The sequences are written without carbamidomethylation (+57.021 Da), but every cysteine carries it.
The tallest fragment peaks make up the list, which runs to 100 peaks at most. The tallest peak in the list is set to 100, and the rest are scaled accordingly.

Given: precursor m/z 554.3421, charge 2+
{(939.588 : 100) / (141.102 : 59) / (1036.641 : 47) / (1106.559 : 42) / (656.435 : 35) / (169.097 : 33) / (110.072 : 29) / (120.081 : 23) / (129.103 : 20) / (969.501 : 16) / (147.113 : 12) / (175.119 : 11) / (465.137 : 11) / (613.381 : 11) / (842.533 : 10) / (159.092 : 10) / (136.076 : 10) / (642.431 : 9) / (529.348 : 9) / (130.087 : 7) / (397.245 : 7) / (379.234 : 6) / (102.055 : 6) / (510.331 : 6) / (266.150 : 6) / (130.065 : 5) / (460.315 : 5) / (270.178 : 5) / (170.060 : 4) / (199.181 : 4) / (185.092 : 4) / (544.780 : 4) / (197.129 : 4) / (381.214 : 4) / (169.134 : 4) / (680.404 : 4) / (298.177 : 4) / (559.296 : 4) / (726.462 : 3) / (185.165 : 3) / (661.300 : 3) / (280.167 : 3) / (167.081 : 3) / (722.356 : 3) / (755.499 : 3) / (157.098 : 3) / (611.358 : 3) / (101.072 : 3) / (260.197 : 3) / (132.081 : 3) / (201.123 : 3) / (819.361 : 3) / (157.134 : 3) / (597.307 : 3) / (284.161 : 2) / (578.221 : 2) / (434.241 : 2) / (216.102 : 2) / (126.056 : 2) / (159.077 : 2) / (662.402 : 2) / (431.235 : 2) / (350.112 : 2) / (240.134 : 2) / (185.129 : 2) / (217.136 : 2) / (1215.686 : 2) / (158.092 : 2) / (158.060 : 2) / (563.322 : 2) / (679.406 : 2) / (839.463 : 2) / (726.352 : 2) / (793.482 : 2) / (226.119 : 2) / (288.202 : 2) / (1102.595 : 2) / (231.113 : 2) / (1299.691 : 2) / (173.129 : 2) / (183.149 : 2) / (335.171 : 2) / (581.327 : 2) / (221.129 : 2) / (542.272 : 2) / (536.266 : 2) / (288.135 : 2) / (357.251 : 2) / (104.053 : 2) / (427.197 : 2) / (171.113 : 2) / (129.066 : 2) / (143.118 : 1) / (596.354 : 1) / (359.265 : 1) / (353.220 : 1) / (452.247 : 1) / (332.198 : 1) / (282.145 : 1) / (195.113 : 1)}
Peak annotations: 147.113: y(1) +K, 260.197: y(2) +L, 359.265: y(3) +V, 460.315: y(4) +T, 656.435: y(6) +PV, 755.499: y(7) +V, 842.533: y(8) +S, 939.588: y(9) +P, 1036.641: y(10) +P, 169.097: b(2) +AP, 266.150: b(3) +P, 452.247: b(5) +SV, 129.103: y(1)-H2O, 130.087: y(1)-NH3, 335.171: b(4)-H2O, 434.241: b(5)-H2O, 141.102: a(2), 157.098: internal PS-CO, 167.081: internal PS-H2O, 169.134: internal VP-CO, 173.129: internal VT-CO, 185.092: internal PS, 195.113: internal PP, 197.129: internal VP, 201.123: internal VT, 280.167: internal PVT-H2O, 282.145: internal PPS, 284.161: internal PSV, 298.177: internal PVT, 381.214: internal PPSV, 397.245: internal VPVT, 510.331: internal PVTVL, 581.327: internal PSVPVT
ID: APPSVPVTVLK
Assignment confidence: firm, 99%
Modified residues: none
Theoretical neutral mass: 1106.6699 Da
Explained intensity: 56%
Bonds covered: 9 of 10
Source protein: Flagellar attachment zone protein 1 conserved domain-containing protein (Tb09.160.1110, Q38FS6)
Order taken from the database: P6-V7

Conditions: Species: Trypanosoma brucei. The sample: material: cells; time: bloodstream form. The digesting enzyme was trypsin. Data acquired on Q Exactive. Fragment peaks have been charge-reduced to 1+ wherever their charge could be determined.